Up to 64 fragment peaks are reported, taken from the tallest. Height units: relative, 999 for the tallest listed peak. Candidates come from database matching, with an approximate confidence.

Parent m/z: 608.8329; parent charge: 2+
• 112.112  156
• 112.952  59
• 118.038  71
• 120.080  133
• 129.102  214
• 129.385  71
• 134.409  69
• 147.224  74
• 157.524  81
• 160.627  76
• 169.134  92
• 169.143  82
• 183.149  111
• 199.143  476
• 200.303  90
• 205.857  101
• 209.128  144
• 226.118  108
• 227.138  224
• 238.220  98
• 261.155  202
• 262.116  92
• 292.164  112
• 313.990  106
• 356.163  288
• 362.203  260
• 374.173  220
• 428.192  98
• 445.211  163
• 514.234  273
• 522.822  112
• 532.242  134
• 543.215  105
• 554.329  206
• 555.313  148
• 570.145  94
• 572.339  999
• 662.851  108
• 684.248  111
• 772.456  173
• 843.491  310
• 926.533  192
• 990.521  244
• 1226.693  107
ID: [Delta:H(2)C(2)]-ISM[Oxidation]ASIPLTNK (very likely)
Modifications: an acetaldehyde adduct on the N-terminus and oxidation on M3; Monoisotopic mass: 1215.6533 Da; Intensity explained: 68%; Bond coverage: 7 of 10; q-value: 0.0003; Taxon: Flavobacterium johnsoniae; Neutral mass: 1215.651 Da; Stretches of unproven order: I1-S2, P7-L8, N10-K11
Labelled peaks:
112.112: a1+
129.102: y1-H2O+
199.143: a2+
209.128: b2-H2O+
227.138: b2+
261.155: y2+
356.163: b3-H2O+
362.203: y3+
374.173: b3+
445.211: b4+
514.234: b5-H2O+
532.242: b5+
554.329: y5-H2O+
555.313: y5-NH3+
572.339: y5+
772.456: y7+
843.491: y8+
926.533: y9-CH4SO+
990.521: y9+

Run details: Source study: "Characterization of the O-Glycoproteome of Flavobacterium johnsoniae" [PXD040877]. Source organism: Flavobacterium johnsoniae UW101. Sample conditions: strain: UW101; extract: SDS-PAGE gel bands, trypsin digest. Proteins were cut into peptides with trypsin. Acquisition instrument: Orbitrap Fusion Lumos.